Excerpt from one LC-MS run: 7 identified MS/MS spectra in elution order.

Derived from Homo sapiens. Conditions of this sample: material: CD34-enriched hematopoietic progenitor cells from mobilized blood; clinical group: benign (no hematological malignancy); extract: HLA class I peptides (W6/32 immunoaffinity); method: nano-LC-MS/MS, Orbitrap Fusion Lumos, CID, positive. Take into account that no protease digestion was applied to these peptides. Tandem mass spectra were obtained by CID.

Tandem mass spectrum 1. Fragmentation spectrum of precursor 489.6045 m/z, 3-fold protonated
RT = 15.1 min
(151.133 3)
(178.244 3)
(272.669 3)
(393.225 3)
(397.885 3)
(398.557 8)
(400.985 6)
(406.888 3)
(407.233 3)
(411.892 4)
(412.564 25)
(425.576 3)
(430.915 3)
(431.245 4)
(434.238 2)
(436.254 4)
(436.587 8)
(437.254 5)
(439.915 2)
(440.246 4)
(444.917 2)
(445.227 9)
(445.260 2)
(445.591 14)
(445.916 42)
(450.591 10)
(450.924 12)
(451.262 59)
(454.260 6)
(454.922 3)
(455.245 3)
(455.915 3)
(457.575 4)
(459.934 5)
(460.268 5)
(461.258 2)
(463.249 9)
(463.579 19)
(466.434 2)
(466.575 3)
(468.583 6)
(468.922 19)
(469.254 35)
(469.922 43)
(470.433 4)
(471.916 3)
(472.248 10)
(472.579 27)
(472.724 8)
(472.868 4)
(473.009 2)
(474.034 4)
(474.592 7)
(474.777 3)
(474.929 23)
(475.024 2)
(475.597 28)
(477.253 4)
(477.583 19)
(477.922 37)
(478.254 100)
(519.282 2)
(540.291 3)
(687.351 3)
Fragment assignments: 272.669 -> y4(2+), 434.238 -> y6(2+) +WH, 540.291 -> b7(2+)
Matches:
1) TWRRWHRRVN	0.90
Mods: none

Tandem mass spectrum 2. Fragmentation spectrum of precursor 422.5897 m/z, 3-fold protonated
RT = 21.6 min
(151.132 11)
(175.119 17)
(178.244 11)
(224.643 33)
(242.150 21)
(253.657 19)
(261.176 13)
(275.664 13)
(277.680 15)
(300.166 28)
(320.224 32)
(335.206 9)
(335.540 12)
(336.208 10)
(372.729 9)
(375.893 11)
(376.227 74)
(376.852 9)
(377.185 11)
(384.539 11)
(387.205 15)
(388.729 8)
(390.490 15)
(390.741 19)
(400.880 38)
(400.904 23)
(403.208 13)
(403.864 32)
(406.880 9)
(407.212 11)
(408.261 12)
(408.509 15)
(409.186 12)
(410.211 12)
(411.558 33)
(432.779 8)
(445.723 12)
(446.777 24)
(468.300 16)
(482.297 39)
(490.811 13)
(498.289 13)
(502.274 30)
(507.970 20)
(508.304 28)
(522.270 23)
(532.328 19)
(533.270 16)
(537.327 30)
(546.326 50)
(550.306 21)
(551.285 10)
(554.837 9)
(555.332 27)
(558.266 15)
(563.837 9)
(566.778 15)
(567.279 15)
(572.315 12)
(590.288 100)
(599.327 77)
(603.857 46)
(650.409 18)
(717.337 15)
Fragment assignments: 175.119 -> y1 +R, 502.274 -> y5, 599.327 -> y6 +P, 300.166 -> y6(2+), 555.332 -> y10(2+), 277.680 -> b4(2+), 446.777 -> b8(2+), 482.297 -> b9(2+) +A, 546.326 -> b10(2+) +Q, 537.327 -> b4-NH3, 650.409 -> b5-NH3
Matches:
1) RRLQLPGAAQR	0.99
Mods: none

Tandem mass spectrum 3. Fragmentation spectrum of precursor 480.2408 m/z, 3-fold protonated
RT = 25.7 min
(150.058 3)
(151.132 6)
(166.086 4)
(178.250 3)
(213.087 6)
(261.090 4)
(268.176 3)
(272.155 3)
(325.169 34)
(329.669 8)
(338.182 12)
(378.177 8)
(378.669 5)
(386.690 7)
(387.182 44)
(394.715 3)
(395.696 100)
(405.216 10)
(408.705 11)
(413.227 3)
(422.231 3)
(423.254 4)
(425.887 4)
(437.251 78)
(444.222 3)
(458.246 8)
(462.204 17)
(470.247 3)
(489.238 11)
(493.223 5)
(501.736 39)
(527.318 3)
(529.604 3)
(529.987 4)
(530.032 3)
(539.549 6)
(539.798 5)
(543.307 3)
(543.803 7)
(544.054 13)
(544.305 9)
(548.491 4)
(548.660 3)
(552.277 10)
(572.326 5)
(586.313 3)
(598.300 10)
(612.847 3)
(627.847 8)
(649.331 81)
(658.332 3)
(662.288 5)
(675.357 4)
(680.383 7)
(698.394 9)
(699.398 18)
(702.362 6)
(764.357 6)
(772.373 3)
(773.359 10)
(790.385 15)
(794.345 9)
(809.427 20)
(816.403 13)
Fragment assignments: 338.182 -> y2 +RY, 437.251 -> y3 +V, 552.277 -> y4 +D, 649.331 -> y5 +P, 325.169 -> y5(2+), 764.357 -> y6 +D, 675.357 -> b5, 790.385 -> b6 +D, 395.696 -> b6(2+), 444.222 -> b7(2+) +P, 501.736 -> b8(2+) +D, 268.176 -> b2-NH3, 543.307 -> b4-NH3, 272.155 -> b4-NH3(2+), 658.332 -> b5-NH3, 329.669 -> b5-NH3(2+), 772.373 -> b6-H2O, 773.359 -> b6-NH3, 386.690 -> b6-H2O(2+), 387.182 -> b6-NH3(2+), 493.223 -> b8-NH3(2+), 213.087 -> int. DP
Matches:
1) KRFQDDPDVRY	0.99
Mods: none

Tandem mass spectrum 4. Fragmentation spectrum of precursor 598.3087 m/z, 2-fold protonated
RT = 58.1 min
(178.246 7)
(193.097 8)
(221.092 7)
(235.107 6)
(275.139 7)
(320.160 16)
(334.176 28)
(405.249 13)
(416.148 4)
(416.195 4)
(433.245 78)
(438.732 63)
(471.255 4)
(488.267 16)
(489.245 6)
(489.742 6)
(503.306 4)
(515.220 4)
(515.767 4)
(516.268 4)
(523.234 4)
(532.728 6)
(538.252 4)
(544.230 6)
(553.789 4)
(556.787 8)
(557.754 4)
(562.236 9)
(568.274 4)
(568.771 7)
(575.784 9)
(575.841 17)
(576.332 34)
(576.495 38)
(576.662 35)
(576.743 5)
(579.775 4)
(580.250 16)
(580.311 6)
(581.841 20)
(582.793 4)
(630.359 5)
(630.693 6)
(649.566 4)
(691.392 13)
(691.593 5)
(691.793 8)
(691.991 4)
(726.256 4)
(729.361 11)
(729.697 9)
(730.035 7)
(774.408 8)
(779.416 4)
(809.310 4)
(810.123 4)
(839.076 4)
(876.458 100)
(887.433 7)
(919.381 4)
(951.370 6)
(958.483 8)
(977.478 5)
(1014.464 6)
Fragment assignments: 876.458 -> y7, 438.732 -> y7(2+), 488.267 -> y8(2+) +V, 221.092 -> b2 +GY, 320.160 -> b3 +V, 515.767 -> b9(2+), 193.097 -> a2, 516.268 -> b9(2+) isotope
Matches:
1) GYVPTENLRF	0.90
Mods: none

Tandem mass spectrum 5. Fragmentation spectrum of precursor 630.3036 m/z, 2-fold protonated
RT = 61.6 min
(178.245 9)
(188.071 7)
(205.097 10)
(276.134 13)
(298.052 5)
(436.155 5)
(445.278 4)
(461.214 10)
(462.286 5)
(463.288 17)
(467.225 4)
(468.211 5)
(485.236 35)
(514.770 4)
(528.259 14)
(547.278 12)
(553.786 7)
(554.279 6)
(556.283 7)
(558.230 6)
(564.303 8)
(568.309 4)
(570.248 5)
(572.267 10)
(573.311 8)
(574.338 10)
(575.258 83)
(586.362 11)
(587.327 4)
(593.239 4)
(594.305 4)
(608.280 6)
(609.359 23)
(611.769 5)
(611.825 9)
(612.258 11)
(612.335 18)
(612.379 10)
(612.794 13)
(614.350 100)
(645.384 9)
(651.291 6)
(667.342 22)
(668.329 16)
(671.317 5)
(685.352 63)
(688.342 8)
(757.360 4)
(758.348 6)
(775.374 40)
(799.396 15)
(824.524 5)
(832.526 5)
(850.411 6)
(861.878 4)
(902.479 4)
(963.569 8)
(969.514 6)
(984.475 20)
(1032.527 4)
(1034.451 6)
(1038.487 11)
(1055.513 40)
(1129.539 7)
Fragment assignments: 205.097 -> y1 +W, 276.134 -> y2 +A, 461.214 -> y4 +GQ, 575.258 -> y5 +N, 688.342 -> y6 +I, 775.374 -> y7 +S, 485.236 -> b4, 572.267 -> b5 +S, 685.352 -> b6 +I, 799.396 -> b7 +N, 984.475 -> b9 +GQ, 1055.513 -> b10 +A, 558.230 -> y5-NH3, 671.317 -> y6-NH3, 757.360 -> y7-H2O, 758.348 -> y7-NH3, 467.225 -> b4-H2O, 468.211 -> b4-NH3, 667.342 -> b6-H2O, 668.329 -> b6-NH3, 1038.487 -> b10-NH3
Matches:
1) QENISINGQAW	0.99
Mods: none

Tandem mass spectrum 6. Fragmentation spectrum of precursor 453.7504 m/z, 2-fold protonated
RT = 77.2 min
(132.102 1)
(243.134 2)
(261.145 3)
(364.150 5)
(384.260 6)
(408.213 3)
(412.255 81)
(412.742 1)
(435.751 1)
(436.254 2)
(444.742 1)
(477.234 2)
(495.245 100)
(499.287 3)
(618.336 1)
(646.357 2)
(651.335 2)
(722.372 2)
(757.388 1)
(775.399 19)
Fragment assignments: 132.102 -> y1 +I, 261.145 -> y2 +E, 408.213 -> y3 +F, 495.245 -> y4 +S, 651.335 -> y6 +GV, 722.372 -> y7 +A, 412.255 -> b5, 499.287 -> b6 +S, 646.357 -> b7 +F, 775.399 -> b8 +E, 243.134 -> y2-H2O, 477.234 -> y4-H2O, 757.388 -> b8-H2O, 384.260 -> a5, 444.742 -> precursor-H2O(2+), 364.150 -> int. SFE
Matches:
1) ALAGVSFEI	0.99
Mods: none

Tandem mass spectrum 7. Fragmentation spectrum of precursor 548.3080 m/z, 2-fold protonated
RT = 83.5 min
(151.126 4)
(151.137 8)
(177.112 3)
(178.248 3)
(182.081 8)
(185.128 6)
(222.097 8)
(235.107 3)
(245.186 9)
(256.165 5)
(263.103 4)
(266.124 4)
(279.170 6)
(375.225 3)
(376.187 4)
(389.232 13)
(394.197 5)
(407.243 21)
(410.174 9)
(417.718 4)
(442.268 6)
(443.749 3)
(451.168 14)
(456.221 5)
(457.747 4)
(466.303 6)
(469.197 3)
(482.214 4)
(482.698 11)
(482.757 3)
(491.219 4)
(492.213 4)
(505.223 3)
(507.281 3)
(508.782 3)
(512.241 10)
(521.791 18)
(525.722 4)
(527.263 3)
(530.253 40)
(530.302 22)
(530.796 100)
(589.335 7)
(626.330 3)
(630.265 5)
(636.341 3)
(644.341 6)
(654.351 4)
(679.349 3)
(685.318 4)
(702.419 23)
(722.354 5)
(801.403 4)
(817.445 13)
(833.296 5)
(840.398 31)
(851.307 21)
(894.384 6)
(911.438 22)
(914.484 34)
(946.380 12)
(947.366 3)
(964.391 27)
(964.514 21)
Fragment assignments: 279.170 -> y2 +FL, 394.197 -> y3 +D, 507.281 -> y4 +I, 654.351 -> y5 +F, 442.268 -> b4, 589.335 -> b5 +F, 702.419 -> b6 +I, 817.445 -> b7 +D, 964.514 -> b8 +F, 482.757 -> b8(2+), 376.187 -> y3-H2O, 636.341 -> y5-H2O
Matches:
1) KLAEFIDFL	0.90
Mods: none